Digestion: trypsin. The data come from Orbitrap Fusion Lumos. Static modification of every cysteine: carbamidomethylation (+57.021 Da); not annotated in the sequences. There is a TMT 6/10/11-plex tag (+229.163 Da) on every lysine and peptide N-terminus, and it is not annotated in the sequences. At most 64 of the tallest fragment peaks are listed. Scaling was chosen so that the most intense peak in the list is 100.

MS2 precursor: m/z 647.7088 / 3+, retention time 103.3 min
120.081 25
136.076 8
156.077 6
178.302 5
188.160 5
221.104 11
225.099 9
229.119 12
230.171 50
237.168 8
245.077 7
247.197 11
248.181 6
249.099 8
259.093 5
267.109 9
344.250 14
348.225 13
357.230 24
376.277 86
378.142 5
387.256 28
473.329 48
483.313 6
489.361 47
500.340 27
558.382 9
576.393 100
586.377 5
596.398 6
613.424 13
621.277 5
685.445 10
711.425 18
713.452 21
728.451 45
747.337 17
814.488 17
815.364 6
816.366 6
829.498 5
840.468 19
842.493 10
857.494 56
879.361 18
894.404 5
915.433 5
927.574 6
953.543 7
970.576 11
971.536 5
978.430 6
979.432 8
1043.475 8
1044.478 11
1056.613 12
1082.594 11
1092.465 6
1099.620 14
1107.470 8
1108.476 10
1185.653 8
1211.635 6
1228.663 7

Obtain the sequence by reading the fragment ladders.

A precursor at m/z 647.7088 with charge 3+ means a neutral mass of 1940.105 Da.

y-ion ladder, read starting at the C-terminus, from H2O plus a proton (19.018):
y1 376.277: +357.259 = K(+229.16)
y2 489.361: +113.084 = L/I
y3 576.393: +87.032 = S
y4 713.452: +137.059 = H
y5 842.493: +129.041 = E
y6 971.536: +129.043 = E
Gap from the last y ion to MH+: 969.58 = an unresolved gap

b series, read from the N-terminus, starting from a proton (1.007):
b1 387.256: +386.249 = R(+0.98) with the terminal +229.16
b2 500.340: +113.084 = L/I
b3 613.424: +113.084 = L/I
b4 728.451: +115.027 = D
b5 857.494: +129.043 = E
b6 970.576: +113.082 = L/I
b7 1099.620: +129.044 = E
b8 1228.663: +129.043 = E

So the match is R(cit)ILDEIEEHSIK, and its mass works out to 1940.098 Da. Telling L from I takes more than these masses.

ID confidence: fairly confident
Annotated peaks: 225.10 = int(HS), 229.12 = int(LD), 230.17 = cleaved tag, 245.08 = int(DE), 249.10 = int(EH-H2O), 259.09 = int(EE), 267.11 = int(EH), 348.23 = y4-H2O^2, 357.23 = y4^2, 376.28 = y1, 387.26 = b1, 483.31 = b2-NH3, 489.36 = y2, 500.34 = b2, 558.38 = y3-H2O, 576.39 = y3, 596.40 = b3-NH3, 613.42 = b3, 711.43 = b4-NH3, 713.45 = y4, 728.45 = b4, 829.50 = a5, 840.47 = b5-NH3, 842.49 = y5, 857.49 = b5, 953.54 = b6-NH3, 970.58 = b6, 971.54 = y6, 1082.59 = b7-NH3, 1099.62 = b7, 1211.64 = b8-NH3, 1228.66 = b8